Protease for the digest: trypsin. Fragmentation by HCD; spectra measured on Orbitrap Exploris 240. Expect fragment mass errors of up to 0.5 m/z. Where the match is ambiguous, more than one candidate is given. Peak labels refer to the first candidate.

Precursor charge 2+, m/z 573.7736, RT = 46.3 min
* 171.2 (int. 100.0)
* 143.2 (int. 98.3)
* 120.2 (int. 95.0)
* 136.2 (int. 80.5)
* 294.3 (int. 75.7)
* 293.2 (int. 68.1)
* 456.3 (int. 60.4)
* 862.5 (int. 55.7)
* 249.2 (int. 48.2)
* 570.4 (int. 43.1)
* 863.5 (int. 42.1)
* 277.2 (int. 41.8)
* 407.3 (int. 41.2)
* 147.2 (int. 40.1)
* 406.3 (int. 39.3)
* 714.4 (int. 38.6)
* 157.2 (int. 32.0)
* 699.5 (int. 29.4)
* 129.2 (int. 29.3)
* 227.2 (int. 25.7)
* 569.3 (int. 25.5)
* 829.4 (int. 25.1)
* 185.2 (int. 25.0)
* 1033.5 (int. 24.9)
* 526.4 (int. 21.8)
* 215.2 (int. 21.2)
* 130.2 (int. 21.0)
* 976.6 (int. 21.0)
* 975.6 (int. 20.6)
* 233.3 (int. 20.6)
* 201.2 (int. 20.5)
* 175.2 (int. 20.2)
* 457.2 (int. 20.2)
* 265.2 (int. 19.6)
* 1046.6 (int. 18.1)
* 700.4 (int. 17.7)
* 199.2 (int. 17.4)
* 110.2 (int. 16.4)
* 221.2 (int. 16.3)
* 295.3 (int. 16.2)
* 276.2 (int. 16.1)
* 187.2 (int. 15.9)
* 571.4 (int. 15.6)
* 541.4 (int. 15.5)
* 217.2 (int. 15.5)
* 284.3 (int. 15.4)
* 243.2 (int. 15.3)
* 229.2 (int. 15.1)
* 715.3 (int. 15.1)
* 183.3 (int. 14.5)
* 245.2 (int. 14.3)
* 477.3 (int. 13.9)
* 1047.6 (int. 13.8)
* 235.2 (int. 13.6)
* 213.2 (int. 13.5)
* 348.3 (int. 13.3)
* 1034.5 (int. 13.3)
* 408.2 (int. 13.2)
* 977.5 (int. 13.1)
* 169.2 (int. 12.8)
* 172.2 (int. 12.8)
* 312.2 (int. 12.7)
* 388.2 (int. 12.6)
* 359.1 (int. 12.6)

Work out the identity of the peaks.
175.2 (y1), 526.4 (y4), 714.4 (y6), 829.4 (y7), 976.6 (y8), 1033.5 (y9), 171.2 (b2), 157.2 (y1-H2O), 143.2 (a2), 120.2 (immonium F), 715.3 (y6+i), 977.5 (y8+i), 1034.5 (y9+i)

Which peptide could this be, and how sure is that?
LGFDGMFFGR
Probability correct: 99%

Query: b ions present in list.
b2.

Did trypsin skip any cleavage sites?
None present.

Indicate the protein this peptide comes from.
Alpha-mannosidase (LOC552249, A0A7M7MKD5), residues 190 to 199.

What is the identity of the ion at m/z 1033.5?
The signal at m/z 1033.5 corresponds to y9, namely the last 9 residues (GFDGMFFGR), charge 1+.